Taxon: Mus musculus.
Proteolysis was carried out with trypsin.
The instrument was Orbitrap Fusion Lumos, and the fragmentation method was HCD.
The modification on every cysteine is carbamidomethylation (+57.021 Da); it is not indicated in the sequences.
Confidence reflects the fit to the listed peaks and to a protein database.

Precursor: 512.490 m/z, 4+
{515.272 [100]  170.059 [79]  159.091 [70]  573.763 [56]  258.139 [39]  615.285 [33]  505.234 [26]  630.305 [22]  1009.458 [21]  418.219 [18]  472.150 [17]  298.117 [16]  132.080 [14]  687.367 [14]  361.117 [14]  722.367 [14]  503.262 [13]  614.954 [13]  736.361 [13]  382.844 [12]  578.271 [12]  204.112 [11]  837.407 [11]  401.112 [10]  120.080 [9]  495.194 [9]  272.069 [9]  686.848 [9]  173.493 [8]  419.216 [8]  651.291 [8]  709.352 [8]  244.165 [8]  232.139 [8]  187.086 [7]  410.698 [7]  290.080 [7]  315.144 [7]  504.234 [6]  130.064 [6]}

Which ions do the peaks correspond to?
232.139 is y2+; 418.219 is y3+; 515.272 is y4+; 258.139 is y4++; 709.352 is y6+; 837.407 is y7+; 1009.458 is y9+; 505.234 is y9++; 573.763 is y10++; 382.844 is y10+++; 630.305 is y11++; 686.848 is y12++; 722.367 is y13++; 578.271 is y15+++; 315.144 is b2+; 410.698 is y7-NH3++; 298.117 is b2-NH3+; 272.069 is int. CE-H2O; 290.080 is int. CE; 361.117 is int. CEA; 159.091 is immonium W

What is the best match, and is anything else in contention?
WQCEALLHGDQGHPWGR
Chance of being right: 0.99

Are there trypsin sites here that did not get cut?
Missed sites: 0.